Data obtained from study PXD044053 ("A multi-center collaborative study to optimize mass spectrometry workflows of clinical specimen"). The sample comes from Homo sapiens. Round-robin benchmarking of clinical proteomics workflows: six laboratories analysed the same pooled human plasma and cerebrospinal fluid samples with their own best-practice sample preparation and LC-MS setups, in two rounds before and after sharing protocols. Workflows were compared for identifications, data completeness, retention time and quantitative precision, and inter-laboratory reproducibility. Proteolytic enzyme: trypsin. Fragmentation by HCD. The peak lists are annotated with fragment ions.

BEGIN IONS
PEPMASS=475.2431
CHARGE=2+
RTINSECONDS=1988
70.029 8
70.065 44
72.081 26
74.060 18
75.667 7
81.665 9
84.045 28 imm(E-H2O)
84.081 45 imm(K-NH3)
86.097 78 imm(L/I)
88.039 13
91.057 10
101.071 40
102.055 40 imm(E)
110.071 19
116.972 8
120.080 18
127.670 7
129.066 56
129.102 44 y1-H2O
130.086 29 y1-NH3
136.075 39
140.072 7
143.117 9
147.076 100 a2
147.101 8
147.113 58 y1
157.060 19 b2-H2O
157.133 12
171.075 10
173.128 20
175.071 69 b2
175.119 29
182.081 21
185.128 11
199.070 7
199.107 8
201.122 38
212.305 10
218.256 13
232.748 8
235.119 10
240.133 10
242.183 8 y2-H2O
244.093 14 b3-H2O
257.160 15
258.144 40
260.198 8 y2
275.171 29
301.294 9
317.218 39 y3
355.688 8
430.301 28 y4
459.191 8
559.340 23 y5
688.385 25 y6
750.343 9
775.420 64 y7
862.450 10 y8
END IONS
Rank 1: SSSQ[Deamidated]ELGLK 99%
Formula: C39H68N10O17
Calculated monoisotopic mass: 948.4764 Da
Bond coverage: 8 of 8
Protein: SPARC-like protein 1 (SPARCL1, Q14515)
Order not fixed by the main ion series: none